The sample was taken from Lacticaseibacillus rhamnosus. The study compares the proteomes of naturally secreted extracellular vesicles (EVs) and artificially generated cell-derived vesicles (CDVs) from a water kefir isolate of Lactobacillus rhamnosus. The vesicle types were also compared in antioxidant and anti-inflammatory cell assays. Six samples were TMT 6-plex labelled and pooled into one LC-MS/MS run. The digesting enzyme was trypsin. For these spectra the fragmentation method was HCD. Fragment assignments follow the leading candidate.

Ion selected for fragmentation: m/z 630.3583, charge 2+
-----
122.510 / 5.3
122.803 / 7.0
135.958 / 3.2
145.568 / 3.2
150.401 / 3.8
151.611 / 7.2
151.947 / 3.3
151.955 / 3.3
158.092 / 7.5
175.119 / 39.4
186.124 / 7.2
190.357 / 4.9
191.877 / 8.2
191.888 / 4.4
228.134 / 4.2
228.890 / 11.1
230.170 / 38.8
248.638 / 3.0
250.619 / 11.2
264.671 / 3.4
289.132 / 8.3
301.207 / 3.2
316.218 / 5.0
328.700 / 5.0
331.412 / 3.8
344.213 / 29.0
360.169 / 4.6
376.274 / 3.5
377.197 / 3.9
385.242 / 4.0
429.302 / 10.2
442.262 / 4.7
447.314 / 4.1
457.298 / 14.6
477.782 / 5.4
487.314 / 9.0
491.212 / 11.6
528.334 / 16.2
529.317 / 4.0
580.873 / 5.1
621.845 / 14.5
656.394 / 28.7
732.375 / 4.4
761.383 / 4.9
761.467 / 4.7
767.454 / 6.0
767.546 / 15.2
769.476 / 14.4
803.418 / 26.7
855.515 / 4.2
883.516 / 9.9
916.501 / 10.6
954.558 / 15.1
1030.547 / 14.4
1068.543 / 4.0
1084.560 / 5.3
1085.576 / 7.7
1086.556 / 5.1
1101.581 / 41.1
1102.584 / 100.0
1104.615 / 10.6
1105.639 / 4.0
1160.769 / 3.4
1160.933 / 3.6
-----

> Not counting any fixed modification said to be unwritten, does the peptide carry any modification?
Yes, this peptide carries a TMT 6/10/11-plex tag on the N-terminus.

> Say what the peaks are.
y1 175.12
y3 377.20
y6 732.38
y7 803.42
y8 916.50
b1 344.21
b2 457.30
b3 528.33
b4 656.39
b5 769.48
b6 883.52
b7 954.56
y1-NH3 158.09
y2-NH3 289.13
y3-NH3 360.17
a1 316.22
a2 429.30
parent-NH3 2+ 621.85
cleaved tag 230.17

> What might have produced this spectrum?
[+229.1629]-NIAQLNAMR (0.99)

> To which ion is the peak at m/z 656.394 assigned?
m/z 656.394 is assigned as b4, that is, the first 4 residues (NIAQ), charge 1+.

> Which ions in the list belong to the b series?
b1, b2, b3, b4, b5, b6 and b7.